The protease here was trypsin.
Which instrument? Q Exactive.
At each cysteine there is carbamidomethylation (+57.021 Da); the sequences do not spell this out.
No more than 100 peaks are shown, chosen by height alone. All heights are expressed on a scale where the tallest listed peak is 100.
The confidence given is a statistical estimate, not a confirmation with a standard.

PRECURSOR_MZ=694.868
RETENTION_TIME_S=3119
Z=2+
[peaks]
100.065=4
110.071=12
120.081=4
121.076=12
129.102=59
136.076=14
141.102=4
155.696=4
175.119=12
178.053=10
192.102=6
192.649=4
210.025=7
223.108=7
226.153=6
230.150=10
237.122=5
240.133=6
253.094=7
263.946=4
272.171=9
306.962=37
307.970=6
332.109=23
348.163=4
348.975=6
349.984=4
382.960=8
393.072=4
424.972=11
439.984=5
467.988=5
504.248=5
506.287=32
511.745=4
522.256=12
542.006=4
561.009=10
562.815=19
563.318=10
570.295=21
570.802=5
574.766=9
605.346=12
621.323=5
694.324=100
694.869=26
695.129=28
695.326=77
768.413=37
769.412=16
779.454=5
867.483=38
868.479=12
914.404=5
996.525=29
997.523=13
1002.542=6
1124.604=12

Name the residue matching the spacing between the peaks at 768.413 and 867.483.
Gap 99.070: valine (V), residue mass 99.068.

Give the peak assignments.
175.119: y1 +R | 272.171: y2 +P | 506.287: y4 +PH | 605.346: y5 +V | 768.413: y6 +Y | 867.483: y7 +V | 996.525: y8 +E | 562.815: y9 2+ +K | 522.256: b4 | 621.323: b5 +V | 504.248: b4-H2O | 237.122: a2 | 694.869: precursor 2+ | 230.150: internal TK | 110.071: immonium H | 136.076: immonium Y | 563.318: y9 2+ 13C | 769.412: y6 13C | 868.479: y7 13C | 997.523: y8 13C

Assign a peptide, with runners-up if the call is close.
YTKEVYVPHPR (confidence 0.99)

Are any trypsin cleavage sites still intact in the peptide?
Number missed: 1, directly after K3.